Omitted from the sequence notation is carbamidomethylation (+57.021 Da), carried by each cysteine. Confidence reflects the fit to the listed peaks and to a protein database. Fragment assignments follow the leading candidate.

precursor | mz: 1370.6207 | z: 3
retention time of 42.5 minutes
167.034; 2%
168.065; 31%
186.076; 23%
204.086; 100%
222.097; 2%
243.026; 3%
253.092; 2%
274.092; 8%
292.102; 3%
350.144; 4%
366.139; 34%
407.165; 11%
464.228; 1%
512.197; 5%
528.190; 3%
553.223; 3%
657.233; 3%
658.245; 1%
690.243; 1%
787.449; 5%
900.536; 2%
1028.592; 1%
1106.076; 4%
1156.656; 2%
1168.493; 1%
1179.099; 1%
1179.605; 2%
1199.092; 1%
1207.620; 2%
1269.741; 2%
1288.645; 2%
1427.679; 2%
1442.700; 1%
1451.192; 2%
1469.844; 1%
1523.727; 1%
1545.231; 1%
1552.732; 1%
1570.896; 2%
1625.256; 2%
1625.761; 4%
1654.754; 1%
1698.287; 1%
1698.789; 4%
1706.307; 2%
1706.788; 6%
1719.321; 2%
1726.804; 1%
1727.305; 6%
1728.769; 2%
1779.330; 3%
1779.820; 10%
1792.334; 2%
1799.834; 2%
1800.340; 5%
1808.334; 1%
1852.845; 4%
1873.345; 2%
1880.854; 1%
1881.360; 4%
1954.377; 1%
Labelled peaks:
m/z 204.09: ox HexNAc
m/z 366.14: ox HexHexNAc
m/z 168.07: ox HexNAc-2H2O
m/z 186.08: ox HexNAc-H2O
m/z 274.09: ox NeuAc-H2O
m/z 512.20: ox HexHexNAcFuc
m/z 787.45: y7+
m/z 1106.08: Y1++
m/z 528.19: ox Hex2HexNAc
m/z 657.23: ox HexHexNAcNeuAc
m/z 292.10: ox NeuAc
m/z 1269.74: y11+
m/z 1156.66: y10+
m/z 253.09: b2+
m/z 1179.61: Y1+Fuc++ M+1
m/z 1570.90: y14+
m/z 1207.62: Y2++
m/z 900.54: y8+
m/z 1288.65: Y3++
m/z 1469.84: y13+
m/z 464.23: y4+
m/z 1028.59: y9+
m/z 1179.10: Y1+Fuc++
What it could be:
#1 DHN[Glycan:HexNAc5Hex4Fuc1NeuAc1]ATSILQQLPLLSAMR via the M+1 peak 0.90
Modified residues: an N-glycan of composition HexNAc5Hex4Fuc1NeuAc1 on N3 | Elemental formula: C167H278N32O84S | Calculated monoisotopic mass: 4107.8186 Da | Matched intensity: 69% | Bonds covered: 9 of 17 | Precursor neutral mass: 4108.840 Da (M+1 peak)

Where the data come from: Protease: trypsin. Fragmented by HCD.